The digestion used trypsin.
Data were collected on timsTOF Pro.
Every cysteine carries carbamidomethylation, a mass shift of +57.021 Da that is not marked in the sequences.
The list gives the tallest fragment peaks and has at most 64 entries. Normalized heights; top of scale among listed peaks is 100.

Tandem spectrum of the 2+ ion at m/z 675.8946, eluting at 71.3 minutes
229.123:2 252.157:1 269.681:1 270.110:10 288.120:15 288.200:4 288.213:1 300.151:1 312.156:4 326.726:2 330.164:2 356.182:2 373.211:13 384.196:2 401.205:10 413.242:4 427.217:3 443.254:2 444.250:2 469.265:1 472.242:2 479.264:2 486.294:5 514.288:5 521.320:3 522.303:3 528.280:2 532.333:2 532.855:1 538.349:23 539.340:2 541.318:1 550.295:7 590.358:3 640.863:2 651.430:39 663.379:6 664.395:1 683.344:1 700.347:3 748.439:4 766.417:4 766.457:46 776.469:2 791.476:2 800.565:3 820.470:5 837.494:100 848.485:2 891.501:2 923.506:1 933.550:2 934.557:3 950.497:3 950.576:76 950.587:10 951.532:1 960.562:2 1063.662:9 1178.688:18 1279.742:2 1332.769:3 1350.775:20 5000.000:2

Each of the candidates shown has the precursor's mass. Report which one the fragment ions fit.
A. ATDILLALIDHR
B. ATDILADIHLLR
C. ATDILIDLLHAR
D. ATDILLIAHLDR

B, which is ATDILADIHLLR. The b and y ions that match come to 9 for A, 15 for B, 9 for C and 9 for D.

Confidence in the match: 99%
Fragment assignments:
288.200	y2 +LR
538.349	y4 +HL
651.430	y5 +I
766.457	y6 +D
837.494	y7 +A
950.576	y8 +L
1063.662	y9 +I
532.333	y9^2
1178.688	y10 +D
1279.742	y11 +T
288.120	b3 +ATD
401.205	b4 +I
514.288	b5 +L
700.347	b7 +AD
950.497	b9 +IH
521.320	y4-NH3
748.439	y6-H2O
820.470	y7-NH3
933.550	y8-NH3
270.110	b3-H2O
373.211	a4
486.294	a5
1350.775	p
312.156	TDI-H2O internal
330.164	TDI internal
413.242	DILA internal
479.264	DIHL internal